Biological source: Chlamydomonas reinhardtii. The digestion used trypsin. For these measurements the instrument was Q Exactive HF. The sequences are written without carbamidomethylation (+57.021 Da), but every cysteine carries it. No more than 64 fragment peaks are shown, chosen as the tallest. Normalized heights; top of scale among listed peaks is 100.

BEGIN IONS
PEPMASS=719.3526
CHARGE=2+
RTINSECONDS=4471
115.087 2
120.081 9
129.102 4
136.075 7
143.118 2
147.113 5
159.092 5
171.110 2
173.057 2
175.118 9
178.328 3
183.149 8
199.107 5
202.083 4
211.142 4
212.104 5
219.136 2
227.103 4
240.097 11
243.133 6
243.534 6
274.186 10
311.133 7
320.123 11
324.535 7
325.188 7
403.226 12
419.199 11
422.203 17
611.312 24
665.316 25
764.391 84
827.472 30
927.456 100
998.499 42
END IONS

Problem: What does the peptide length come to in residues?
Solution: The peptide has 12 residues.

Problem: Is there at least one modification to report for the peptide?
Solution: Yes, report cyclisation to pyroglutamate on the N-terminus.

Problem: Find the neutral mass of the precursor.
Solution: 1436.691 Da, calculated as (m/z − 1.00728) × 2.

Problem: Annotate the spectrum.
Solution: 175.12: y1+ +R; 274.19: y2+ +V; 403.23: y3+ +E; 665.32: y5+ +FD; 764.39: y6+ +V; 927.46: y7+ +Y; 998.50: y8+ +A; 240.10: b2+ +(pyro)-QQ; 422.20: b4-H2O+; 212.10: a2+; 325.19: a3+; 120.08: immonium F; 136.08: immonium Y

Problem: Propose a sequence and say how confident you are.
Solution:
1. (pyro)-QQISAYVFDEVR (0.99)

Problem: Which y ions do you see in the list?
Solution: y1, y2, y3, y5, y6, y7 and y8.

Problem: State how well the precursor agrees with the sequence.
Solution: Since the calculated m/z is 719.3541, the error works out to -2.0 ppm.

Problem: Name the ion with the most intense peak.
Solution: At m/z 927.456 the ion is y7+, which denotes the last 7 residues (YVFDEVR), charge 1+.

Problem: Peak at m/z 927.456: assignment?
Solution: The peak at m/z 927.456 is assigned to y7+, which represents the last 7 residues (YVFDEVR), charge 1+.